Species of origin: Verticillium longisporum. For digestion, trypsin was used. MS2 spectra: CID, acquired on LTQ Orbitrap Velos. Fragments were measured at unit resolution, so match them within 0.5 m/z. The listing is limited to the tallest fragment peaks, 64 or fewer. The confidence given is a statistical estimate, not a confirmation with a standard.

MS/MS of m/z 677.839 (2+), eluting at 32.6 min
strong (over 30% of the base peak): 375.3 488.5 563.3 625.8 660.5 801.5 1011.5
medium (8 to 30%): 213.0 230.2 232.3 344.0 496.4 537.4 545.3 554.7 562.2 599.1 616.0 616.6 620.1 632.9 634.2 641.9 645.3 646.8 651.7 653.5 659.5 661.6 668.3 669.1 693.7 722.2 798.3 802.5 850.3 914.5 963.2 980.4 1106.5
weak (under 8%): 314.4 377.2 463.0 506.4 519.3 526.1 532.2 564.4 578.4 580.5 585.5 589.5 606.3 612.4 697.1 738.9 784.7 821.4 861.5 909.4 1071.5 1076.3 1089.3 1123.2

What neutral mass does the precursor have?
That works out to 1353.663 Da: (m/z − 1.00728) × 2.

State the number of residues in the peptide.
12 residues long.

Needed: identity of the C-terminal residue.
Residue: arginine (R).

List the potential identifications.
- DNNPINAQIE[Methyl]GR (0.90)

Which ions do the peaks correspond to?
213.0 b2-17, 230.2 b2, 232.3 y2, 344.0 b3, 375.3 y3, 488.5 y4, 506.4 y9(2+), 537.4 b5-17, 563.3 y10(2+), 616.6 y5, 668.3 b6, 669.1 prec-18(2+), 801.5 y7, 802.5 y7 iso1, 850.3 b8-17, 914.5 y8, 980.4 b9, 1011.5 y9, 1106.5 b10-17